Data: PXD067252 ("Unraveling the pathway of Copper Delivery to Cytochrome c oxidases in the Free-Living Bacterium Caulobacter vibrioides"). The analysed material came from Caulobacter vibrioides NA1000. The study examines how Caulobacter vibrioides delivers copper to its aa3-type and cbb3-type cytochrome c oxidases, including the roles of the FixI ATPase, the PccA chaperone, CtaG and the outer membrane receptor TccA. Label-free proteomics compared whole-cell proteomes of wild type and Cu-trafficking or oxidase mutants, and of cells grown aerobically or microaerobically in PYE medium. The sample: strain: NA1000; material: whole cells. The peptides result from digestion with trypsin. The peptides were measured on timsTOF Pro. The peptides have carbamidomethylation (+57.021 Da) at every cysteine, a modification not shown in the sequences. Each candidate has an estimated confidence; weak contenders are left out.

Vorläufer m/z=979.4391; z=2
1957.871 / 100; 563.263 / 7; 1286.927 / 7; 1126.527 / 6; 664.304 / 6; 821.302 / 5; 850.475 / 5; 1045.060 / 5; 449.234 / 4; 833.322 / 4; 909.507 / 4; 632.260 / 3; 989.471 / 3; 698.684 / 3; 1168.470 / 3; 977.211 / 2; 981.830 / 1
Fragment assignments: 563.263 -> y4, 989.471 -> y9, 1126.527 -> y10 +H, 632.260 -> b7, 1957.871 -> parent
Candidate peptides:
#1 ATGEGTDAEHAGGQIDWSR, probability 60%
#2 other, probability 40%
Precursor neutral mass: 1956.864 Da